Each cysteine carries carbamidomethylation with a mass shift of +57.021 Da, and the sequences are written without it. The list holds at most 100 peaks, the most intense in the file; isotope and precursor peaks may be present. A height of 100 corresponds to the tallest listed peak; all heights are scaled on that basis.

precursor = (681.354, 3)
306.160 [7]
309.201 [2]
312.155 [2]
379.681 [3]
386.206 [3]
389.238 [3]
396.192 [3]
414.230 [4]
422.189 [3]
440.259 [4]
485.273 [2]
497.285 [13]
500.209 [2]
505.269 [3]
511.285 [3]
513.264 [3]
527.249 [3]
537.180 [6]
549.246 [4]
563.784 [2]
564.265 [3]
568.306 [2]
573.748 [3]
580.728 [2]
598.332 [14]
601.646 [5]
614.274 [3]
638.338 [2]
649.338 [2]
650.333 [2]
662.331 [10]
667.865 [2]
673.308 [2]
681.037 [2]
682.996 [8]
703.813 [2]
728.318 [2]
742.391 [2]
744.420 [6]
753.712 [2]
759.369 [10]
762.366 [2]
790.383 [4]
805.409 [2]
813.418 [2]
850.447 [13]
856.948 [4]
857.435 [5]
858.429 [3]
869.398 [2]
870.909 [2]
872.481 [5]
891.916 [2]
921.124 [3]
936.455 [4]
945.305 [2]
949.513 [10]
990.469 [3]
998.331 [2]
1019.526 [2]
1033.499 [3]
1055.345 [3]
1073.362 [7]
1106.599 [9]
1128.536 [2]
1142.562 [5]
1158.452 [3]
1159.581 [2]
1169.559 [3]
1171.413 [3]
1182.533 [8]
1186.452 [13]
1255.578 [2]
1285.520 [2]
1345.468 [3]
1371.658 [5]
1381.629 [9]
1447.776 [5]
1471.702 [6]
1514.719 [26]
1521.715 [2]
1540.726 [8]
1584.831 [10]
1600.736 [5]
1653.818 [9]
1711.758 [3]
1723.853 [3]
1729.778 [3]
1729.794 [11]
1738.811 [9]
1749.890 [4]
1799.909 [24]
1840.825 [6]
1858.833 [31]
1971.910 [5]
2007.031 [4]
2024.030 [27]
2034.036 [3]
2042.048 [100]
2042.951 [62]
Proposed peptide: EISQHNINPHQGNAILEK
Reliability: 99%
Bonds covered: 11 of 17 | Protein match: Sodium/hydrogen exchanger 9 (SLC9A9, Q8IVB4) | Protein positions: 109-126 | Taxon: Homo sapiens | Stretches of unproven order: N6-N8, G12-A14, L16-K18
Fragment annotation: 389.24 (y3), 744.42 (y7), 872.48 (y8), 505.27 (y9²⁺), 1106.60 (y10), 1447.78 (y13), 1584.83 (y14), 856.95 (y15²⁺), 1799.91 (y16), 638.34 (y17³⁺), 936.46 (b8), 1033.50 (b9), 1540.73 (b14), 1653.82 (b15), 312.16 (b3-H2O), 762.37 (b14-NH3²⁺), 1749.89 (b16-NH3), 2042.05 (p)

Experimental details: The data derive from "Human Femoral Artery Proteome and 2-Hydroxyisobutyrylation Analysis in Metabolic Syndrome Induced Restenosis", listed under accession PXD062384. The sample derives from Homo sapiens. The proteins had been digested by trypsin. Tandem mass spectra were obtained on timsTOF Pro. Note that fragments of known charge are reported as if singly charged.